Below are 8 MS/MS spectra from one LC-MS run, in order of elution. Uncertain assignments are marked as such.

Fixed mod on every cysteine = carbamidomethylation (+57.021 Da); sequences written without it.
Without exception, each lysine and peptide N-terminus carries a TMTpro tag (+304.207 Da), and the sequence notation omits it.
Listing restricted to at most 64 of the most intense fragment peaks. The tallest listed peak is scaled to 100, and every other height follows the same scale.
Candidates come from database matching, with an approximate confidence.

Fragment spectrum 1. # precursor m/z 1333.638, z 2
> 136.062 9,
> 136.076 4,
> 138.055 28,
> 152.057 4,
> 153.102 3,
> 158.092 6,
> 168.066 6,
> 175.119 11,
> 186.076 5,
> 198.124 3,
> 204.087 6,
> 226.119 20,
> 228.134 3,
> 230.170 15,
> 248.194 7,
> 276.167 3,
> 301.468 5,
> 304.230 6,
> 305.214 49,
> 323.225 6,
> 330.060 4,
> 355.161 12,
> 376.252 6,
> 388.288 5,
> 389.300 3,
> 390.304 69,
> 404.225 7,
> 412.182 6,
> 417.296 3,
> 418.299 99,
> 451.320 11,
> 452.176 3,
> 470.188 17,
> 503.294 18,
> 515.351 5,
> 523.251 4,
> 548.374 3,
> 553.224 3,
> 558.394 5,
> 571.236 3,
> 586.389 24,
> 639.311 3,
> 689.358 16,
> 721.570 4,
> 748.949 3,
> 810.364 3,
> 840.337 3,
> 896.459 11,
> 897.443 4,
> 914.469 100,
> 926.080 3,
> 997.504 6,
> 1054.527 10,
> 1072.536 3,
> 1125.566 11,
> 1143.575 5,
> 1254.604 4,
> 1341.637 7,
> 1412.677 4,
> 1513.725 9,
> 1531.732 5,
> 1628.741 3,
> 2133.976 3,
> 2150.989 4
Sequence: LPAPQEDTASEAGT[Phospho]PQGEVQTR
P(correct): 85%
Also possible: LPAPQEDTAS[Phospho]EAGTPQGEVQTR (15%)
Assignments, taking the likeliest candidate:
158.092 → y1-NH3
175.119 → y1
198.124 → internal PQ-CO
226.119 → internal PQ
228.134 → internal VQ
276.167 → y2
305.214 → intact tag
355.161 → internal PQE
390.304 → a1
404.225 → y3
412.182 → internal PQGE
418.299 → b1
470.188 → internal PQED
503.294 → y4
515.351 → b2
523.251 → internal PAPQE
558.394 → a3
571.236 → internal PQEDT
586.389 → b3
639.311 → internal PQGEVQ
689.358 → y6
896.459 → y8-H2O
897.443 → y8-NH3
914.469 → y8
997.504 → y9-H3PO4
1054.527 → y10-H3PO4
1125.566 → y11-H3PO4
1254.604 → y12-H3PO4
1341.637 → y13-H3PO4
1412.677 → y14-H3PO4
1513.725 → y15-H3PO4
1628.741 → y16-H3PO4
2150.989 → y21-H3PO4

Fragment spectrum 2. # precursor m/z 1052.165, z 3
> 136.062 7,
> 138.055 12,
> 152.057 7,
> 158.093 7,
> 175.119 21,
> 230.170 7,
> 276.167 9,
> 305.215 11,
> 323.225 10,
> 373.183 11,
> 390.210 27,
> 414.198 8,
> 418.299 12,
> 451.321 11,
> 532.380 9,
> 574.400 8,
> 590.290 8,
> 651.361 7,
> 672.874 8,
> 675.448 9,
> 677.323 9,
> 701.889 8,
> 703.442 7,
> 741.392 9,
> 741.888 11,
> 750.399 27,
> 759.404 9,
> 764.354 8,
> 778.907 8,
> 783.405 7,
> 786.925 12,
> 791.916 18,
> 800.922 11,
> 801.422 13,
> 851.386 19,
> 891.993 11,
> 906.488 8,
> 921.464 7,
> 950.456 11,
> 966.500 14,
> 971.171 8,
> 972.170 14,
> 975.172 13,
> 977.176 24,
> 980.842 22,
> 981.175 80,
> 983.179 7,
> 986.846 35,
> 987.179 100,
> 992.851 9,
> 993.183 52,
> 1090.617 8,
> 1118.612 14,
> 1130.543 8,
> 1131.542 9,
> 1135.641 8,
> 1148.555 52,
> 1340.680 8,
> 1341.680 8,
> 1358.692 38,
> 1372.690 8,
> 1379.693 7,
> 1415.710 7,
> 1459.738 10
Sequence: LREQGTESRSS[Phospho]T[Phospho]PLPTVSSSAENTR
P(correct): 40%
Also possible: LREQGTESRS[Phospho]ST[Phospho]PLPTVSSSAENTR (20%); LREQGTES[Phospho]RSST[Phospho]PLPTVSSSAENTR (20%); LREQGTESRS[Phospho]S[Phospho]TPLPTVSSSAENTR (5%)
Assignments, taking the likeliest candidate:
158.093 → y1-NH3
175.119 → y1
276.167 → y2
305.215 → intact tag
373.183 → y3-NH3
390.210 → y3
418.299 → b1
574.400 → b2
590.290 → y5
675.448 → a3
677.323 → y6
703.442 → b3
759.404 → b11-H3PO4^2
764.354 → y7
851.386 → y8
950.456 → y9
1090.617 → a7
1118.612 → b7
1130.543 → y11-H2O
1131.542 → y11-H2O M+1
1148.555 → y11
1340.680 → y13-H2O
1341.680 → y13-H2O M+1
1358.692 → y13

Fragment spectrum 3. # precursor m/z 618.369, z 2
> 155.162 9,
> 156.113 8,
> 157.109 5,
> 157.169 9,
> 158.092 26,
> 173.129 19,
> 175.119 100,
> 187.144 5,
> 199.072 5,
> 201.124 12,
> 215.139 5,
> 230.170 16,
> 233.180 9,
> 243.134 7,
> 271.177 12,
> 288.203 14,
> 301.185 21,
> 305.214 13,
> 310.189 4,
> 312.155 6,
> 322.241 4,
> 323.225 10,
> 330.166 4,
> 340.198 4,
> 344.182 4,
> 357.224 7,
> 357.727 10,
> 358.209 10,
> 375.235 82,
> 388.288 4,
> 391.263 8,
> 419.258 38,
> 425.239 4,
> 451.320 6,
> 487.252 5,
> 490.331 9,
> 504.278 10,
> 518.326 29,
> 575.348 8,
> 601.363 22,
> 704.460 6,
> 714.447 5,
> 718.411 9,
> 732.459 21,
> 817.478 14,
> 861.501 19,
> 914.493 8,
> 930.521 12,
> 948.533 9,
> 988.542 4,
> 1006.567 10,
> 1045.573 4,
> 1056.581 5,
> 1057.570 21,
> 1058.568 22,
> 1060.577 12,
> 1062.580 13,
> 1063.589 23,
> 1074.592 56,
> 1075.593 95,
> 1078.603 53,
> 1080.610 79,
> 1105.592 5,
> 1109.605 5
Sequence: NVTLESLR
P(correct): 99%
Also possible: n/a
Assignments:
157.109 → y1-H2O
158.092 → y1-NH3
173.129 → internal VT-CO
175.119 → y1
187.144 → internal TL-CO
201.124 → internal VT
215.139 → internal TL
243.134 → internal LE
271.177 → y2-NH3
288.203 → y2
305.214 → intact tag
312.155 → internal LES-H2O
330.166 → internal LES
344.182 → internal TLE
357.224 → y3-H2O
358.209 → y3-NH3
375.235 → y3
391.263 → a1
419.258 → b1
487.252 → y4-NH3
490.331 → a2
504.278 → y4
518.326 → b2
601.363 → b3-H2O
704.460 → a4
714.447 → b4-H2O
718.411 → y6
732.459 → b4
817.478 → y7
861.501 → b5
930.521 → b6-H2O
948.533 → b6

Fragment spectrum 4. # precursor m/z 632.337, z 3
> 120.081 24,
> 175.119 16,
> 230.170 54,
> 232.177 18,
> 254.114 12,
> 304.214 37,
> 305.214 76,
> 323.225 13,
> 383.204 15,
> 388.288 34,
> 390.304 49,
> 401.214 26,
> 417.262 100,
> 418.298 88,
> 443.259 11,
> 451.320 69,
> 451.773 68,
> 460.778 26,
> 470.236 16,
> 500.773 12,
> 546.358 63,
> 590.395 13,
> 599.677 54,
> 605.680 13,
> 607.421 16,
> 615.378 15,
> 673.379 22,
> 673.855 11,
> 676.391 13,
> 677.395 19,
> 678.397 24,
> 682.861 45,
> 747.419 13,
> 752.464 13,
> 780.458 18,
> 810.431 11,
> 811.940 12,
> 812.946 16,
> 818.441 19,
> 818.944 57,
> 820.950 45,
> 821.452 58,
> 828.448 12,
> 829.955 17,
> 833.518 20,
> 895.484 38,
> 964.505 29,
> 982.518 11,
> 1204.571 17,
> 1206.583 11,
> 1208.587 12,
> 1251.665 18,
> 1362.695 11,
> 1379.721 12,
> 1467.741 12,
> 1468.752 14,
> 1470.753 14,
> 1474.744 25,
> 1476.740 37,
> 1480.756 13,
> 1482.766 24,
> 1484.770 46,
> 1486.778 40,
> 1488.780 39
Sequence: LQSFDS[Phospho]PERK
P(correct): 99%
Also possible: n/a
Assignments:
120.081 → immonium F
304.214 → y2^2
305.214 → intact tag
383.204 → internal PER
390.304 → a1
417.262 → y4^2
418.298 → b1
451.320 → y1
451.773 → y5-H3PO4^2
546.358 → b2
590.395 → y2-NH3
599.677 → precursor-H3PO4^3
607.421 → y2
615.378 → b3-H2O
673.855 → b9-H3PO4^2
752.464 → a4
780.458 → b4
833.518 → y4
895.484 → b5
964.505 → b6-H3PO4
1251.665 → y8-H3PO4
1379.721 → y9-H3PO4

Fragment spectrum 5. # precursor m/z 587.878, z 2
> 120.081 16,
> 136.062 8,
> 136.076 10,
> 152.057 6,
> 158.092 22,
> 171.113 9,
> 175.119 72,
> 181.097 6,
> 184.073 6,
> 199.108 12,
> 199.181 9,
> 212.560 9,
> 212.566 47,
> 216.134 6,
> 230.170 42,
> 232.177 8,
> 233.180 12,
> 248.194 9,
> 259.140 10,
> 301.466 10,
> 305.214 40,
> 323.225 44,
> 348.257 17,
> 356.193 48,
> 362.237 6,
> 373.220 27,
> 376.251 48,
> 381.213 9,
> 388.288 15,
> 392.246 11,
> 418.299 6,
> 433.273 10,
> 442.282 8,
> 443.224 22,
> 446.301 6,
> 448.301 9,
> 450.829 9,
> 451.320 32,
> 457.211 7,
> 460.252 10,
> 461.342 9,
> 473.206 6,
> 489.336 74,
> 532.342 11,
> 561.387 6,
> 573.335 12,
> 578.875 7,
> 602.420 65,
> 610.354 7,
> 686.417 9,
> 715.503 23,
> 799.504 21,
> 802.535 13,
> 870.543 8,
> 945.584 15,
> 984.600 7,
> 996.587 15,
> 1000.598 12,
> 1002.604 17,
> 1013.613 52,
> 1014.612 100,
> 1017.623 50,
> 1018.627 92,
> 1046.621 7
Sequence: ALILSPTR
P(correct): 99%
Also possible: n/a
Assignments:
158.092 → y1-NH3
175.119 → y1
259.140 → y2-NH3
305.214 → intact tag
348.257 → a1
356.193 → y3-NH3
373.220 → y3
376.251 → b1
443.224 → y4-NH3
460.252 → y4
461.342 → a2
489.336 → b2
573.335 → y5
578.875 → precursor-H2O^2
602.420 → b3
686.417 → y6
715.503 → b4
799.504 → y7
802.535 → b5

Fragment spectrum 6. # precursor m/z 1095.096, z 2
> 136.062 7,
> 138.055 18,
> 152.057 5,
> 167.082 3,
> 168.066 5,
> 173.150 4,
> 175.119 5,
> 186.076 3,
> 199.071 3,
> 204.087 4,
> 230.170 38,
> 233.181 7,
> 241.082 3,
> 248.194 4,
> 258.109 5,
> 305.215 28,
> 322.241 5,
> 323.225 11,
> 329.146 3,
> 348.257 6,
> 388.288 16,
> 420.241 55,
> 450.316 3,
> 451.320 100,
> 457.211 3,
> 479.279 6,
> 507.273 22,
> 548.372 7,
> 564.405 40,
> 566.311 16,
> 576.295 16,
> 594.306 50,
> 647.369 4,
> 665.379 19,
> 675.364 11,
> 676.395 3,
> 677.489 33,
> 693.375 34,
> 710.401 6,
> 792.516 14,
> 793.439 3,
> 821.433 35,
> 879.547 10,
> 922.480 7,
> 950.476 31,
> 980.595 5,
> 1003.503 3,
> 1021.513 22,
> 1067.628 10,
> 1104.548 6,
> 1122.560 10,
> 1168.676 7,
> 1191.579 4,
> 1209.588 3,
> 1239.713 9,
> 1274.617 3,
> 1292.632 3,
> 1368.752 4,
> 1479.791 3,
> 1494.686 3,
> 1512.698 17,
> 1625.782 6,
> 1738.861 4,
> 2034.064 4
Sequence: DSSVQEATSTSDILK
P(correct): 99%
Also possible: n/a
Assignments:
258.109 → internal QE
305.215 → intact tag
329.146 → internal QEA
420.241 → b1
451.320 → y1
479.279 → a2
507.273 → b2
564.405 → y2
566.311 → a3
576.295 → b3-H2O
594.306 → b3
665.379 → a4
675.364 → b4-H2O
677.489 → y3
693.375 → b4
792.516 → y4
793.439 → a5
821.433 → b5
879.547 → y5
922.480 → a6
950.476 → b6
980.595 → y6
1003.503 → b7-H2O
1021.513 → b7
1067.628 → y7
1104.548 → b8-H2O
1122.560 → b8
1168.676 → y8
1191.579 → b9-H2O
1209.588 → b9
1239.713 → y9
1292.632 → b10-H2O
1368.752 → y10
1479.791 → y11-NH3
1494.686 → b12-H2O
1512.698 → b12
1625.782 → b13
1738.861 → b14

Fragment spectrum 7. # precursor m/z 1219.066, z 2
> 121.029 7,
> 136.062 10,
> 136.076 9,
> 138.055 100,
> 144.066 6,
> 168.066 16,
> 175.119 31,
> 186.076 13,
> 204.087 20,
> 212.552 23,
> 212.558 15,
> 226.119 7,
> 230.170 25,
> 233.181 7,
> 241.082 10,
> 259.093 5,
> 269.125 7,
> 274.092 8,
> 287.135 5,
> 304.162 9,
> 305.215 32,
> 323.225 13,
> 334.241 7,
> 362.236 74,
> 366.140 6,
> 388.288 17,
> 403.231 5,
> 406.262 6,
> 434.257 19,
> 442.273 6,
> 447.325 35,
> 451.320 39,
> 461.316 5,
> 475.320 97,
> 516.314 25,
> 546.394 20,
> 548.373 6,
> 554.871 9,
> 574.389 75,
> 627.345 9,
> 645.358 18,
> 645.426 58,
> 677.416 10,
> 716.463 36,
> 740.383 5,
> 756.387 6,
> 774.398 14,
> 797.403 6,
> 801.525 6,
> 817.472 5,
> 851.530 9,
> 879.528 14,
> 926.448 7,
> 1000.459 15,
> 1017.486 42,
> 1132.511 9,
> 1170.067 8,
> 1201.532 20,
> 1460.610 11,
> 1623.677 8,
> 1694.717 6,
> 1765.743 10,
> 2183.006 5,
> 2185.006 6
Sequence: GLVAAYSGDS[Phospho]DNEEELVER
P(correct): 90%
Also possible: GLVAAYS[Phospho]GDSDNEEELVER (10%)
Assignments, taking the likeliest candidate:
136.076 → immonium Y
175.119 → y1
241.082 → internal EE-H2O
259.093 → internal EE
287.135 → y2-NH3
304.162 → y2
305.215 → intact tag
334.241 → a1
362.236 → b1
403.231 → y3
447.325 → a2
475.320 → b2
516.314 → y4
546.394 → a3
574.389 → b3
627.345 → y5-H2O
645.358 → y5
645.426 → b4
716.463 → b5
756.387 → y6-H2O
774.398 → y6
851.530 → a6
879.528 → b6
1000.459 → y8-NH3
1017.486 → y8
1132.511 → y9
1170.067 → precursor-H3PO4^2
1201.532 → y10-H3PO4
1460.610 → y13-H3PO4
1623.677 → y14-H3PO4
1694.717 → y15-H3PO4
1765.743 → y16-H3PO4

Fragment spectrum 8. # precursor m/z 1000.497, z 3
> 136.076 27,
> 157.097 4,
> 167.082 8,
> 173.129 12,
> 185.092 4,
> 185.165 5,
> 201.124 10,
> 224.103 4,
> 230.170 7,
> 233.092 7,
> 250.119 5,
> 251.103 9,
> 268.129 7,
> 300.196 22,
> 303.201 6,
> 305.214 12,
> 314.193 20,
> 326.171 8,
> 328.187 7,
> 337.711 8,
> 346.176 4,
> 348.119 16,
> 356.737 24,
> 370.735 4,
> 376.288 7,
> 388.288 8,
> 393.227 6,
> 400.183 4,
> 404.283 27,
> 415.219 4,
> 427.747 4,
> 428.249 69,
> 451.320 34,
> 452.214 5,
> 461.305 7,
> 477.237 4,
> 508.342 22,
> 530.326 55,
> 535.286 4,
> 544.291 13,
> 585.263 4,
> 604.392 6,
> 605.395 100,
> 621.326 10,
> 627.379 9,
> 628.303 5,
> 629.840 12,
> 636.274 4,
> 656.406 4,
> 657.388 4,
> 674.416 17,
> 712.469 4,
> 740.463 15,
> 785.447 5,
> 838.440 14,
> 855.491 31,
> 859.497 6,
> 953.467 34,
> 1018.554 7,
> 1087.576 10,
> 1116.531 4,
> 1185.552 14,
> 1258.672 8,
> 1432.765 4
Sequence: VGS[Phospho]PLDYSLVDLPSTNGQS[Phospho]PGK
P(correct): 99%
Also possible: n/a
Assignments:
136.076 → immonium Y
157.097 → internal PS-CO
167.082 → internal PS-H2O
173.129 → internal SL-CO
185.092 → internal PS
201.124 → internal SL
233.092 → internal YS-H2O
251.103 → internal YS
303.201 → y3^2
305.214 → intact tag
326.171 → internal PLD
328.187 → internal LVD
337.711 → y4-H3PO4^2
376.288 → a1
400.183 → internal PSTN
404.283 → b1
415.219 → internal SLVD
451.320 → y1
461.305 → b2
508.342 → y2
530.326 → b3-H3PO4
585.263 → internal PSTNGQ
605.395 → y3
627.379 → b4-H3PO4
628.303 → b3
629.840 → y10-H3PO4^2
674.416 → y4-H3PO4
740.463 → b5-H3PO4
838.440 → b5
855.491 → b6-H3PO4
859.497 → y6-H3PO4
953.467 → b6
1018.554 → b7-H3PO4
1116.531 → b7
1185.552 → b8-H2O
1258.672 → y10-H3PO4
1432.765 → b11-H3PO4

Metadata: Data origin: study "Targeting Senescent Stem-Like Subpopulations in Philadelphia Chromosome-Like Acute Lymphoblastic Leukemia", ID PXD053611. The sample was sourced from Mus musculus. Conditions of this sample: run type: fraction series; material: leukemia cells from xenograft; health: CRLF2-rearranged Ph-like B-cell acute lymphoblastic leukemia; treatment: ruxolitinib in vivo; extract: TiO2 phosphopeptide enrichment; mixed channels: ruxolitinib 0, 3, 7, 28, 56 days in two xenograft models; fraction: 20. The digesting enzyme was trypsin. How were the spectra acquired? On Q Exactive HF, using HCD.